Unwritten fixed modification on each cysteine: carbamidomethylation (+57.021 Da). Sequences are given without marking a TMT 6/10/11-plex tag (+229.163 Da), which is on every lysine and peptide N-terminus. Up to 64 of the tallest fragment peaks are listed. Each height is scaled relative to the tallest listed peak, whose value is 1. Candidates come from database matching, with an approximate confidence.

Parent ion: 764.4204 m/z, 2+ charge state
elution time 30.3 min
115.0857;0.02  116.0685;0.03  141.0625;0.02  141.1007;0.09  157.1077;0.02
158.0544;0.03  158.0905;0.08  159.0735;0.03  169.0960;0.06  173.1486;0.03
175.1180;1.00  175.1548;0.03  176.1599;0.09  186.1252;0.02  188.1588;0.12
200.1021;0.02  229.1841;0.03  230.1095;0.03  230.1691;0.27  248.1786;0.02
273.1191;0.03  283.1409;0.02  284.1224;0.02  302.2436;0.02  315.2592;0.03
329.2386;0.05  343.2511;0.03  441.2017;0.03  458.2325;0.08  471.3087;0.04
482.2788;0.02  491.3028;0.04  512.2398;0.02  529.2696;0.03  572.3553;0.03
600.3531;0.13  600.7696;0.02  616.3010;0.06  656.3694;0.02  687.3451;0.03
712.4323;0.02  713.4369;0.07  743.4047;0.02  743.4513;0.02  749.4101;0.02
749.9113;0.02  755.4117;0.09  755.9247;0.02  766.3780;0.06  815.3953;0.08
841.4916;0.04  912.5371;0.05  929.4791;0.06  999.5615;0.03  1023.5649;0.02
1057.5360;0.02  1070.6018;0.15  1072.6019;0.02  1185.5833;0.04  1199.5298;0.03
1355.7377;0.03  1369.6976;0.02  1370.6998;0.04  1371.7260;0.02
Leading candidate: LQELQASAPADR
How sure: 0.99
Modified residues: only the fixed ones | Formula: C62[13C]4H111N18[15N]O22 | Precursor error: +0.4 ppm | Matched intensity: 70% | Bond coverage: 9 of 11 | Protein: Uncharacterized protein (HaLaN_26086, A0A6A0A5E6) | Protein positions: 59-70 | Measured neutral mass: 1526.826 Da | Stretches of unproven order: P9-D11
Peak identities: 141.10: int. AP-CO; 157.11: y1-H2O; 158.09: y1-NH3; 169.10: int. AP; 175.12: y1; 200.10: int. QA; 230.17: intact tag; 273.12: y2-NH3; 284.12: int. PAD; 315.26: a1; 343.25: b1; 441.20: y4-NH3; 458.23: y4; 471.31: b2; 512.24: y5-NH3; 529.27: y5; 572.36: a3; 600.35: b3; 616.30: y6; 687.35: y7; 713.44: b4; 755.41: p-H2O++; 815.40: y8; 841.49: b5; 912.54: b6; 999.56: b7; 1070.60: b8; 1185.58: y11

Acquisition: Experimental condition: organism: Haematococcus pluvialis; material: extracellular vesicles from culture medium; treatment: high light (350 µmol/m2/s) and sodium acetate (45 mM) stress; extract: exosome protein extraction kit, tryptic peptides; method: TMT labelling, HPLC fractionation, LC-MS/MS. The digesting enzyme was trypsin.